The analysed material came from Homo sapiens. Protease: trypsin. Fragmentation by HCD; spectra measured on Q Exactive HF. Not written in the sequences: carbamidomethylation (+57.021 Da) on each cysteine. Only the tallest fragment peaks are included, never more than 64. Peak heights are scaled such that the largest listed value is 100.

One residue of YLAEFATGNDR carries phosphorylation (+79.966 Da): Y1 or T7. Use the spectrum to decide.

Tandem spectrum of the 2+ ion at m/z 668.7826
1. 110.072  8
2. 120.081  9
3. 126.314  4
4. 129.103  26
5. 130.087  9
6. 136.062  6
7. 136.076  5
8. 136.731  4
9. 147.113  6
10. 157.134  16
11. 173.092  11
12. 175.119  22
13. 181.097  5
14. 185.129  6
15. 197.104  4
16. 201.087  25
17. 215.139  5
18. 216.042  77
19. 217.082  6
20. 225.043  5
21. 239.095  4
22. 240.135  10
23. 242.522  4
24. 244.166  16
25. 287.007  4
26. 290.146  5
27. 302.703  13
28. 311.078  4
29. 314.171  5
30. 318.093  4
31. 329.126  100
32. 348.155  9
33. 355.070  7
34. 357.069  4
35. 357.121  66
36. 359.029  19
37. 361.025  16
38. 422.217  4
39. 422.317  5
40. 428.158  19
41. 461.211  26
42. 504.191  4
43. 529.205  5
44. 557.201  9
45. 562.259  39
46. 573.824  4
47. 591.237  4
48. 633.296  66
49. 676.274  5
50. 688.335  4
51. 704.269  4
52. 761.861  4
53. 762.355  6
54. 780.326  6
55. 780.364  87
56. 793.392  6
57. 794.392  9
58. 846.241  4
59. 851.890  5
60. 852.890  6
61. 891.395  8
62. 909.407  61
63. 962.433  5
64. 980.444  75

The fragment evidence, y6 at 633.296, y7 at 780.364 and y9 at 980.444, agrees with Y1 but not with T7. The modification resides on Y1; written in full, Y(ph)LAEFATGNDR.

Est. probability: 99%
Labelled peaks:
- y1 +R, 175.119
- y2 +D, 290.146
- y4 +GN, 461.211
- y5 +T, 562.259
- y6 +A, 633.296
- y7 +F, 780.364
- y8 +E, 909.407
- y9 +A, 980.444
- b2 +Y(ph)L, 357.121
- b3 +A, 428.158
- b4 +E, 557.201
- b5 +F, 704.269
- y7-H2O, 762.355
- y8-H2O, 891.395
- y9-H2O, 962.433
- a1, 216.042
- a2, 329.126
- a4, 529.205
- a5, 676.274
- int LA-CO, 157.134
- int AT, 173.092
- int LA, 185.129
- int AE, 201.087
- int LAE, 314.171
- int AEF, 348.155
- F immonium, 120.081
- Y immonium, 136.076